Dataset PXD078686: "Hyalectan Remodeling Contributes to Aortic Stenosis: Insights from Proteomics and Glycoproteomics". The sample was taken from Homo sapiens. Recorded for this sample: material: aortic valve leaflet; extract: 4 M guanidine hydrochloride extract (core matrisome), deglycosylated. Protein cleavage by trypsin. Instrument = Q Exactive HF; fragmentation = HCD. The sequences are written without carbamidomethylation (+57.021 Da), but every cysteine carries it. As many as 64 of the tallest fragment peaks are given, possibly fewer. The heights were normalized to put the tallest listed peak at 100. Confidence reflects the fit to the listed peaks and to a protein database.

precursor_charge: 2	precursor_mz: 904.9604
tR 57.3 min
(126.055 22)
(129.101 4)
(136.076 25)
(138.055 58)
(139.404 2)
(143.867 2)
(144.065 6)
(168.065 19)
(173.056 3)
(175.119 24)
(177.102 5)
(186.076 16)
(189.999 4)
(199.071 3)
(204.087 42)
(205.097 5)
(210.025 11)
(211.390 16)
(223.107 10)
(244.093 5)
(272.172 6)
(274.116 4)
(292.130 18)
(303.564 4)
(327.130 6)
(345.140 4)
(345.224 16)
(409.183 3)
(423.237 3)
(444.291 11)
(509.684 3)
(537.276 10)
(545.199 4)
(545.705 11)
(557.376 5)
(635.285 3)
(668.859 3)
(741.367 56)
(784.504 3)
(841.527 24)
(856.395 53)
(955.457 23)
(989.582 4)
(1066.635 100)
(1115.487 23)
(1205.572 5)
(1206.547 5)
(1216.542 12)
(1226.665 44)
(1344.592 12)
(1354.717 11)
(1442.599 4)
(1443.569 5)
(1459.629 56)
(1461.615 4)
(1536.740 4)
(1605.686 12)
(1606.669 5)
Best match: GFSYQCPQGQVIVAVR
Assignment confidence: very strong
Next best: none in contention
Molecular formula: C80H125N23O23S | Theoretical neutral mass: 1807.9039 Da | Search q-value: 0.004 | Protein: Dermatopontin (DPT, Q07507) | Organism: Homo sapiens | Precursor neutral mass: 1807.906 Da | Residues whose order the peaks leave open: G1-F2, P7-Q8, Q10-V11, A14-V15
Ions assigned:
* 136.076 = imm Y
* 175.119 = y1+
* 177.102 = a2+
* 205.097 = b2+
* 274.116 = b3-H2O+
* 292.130 = b3+
* 345.224 = y3+
* 444.291 = y4+
* 557.376 = y5+
* 784.504 = y7+
* 841.527 = y8+
* 1066.635 = y10+
* 1226.665 = y11+
* 1354.717 = y12+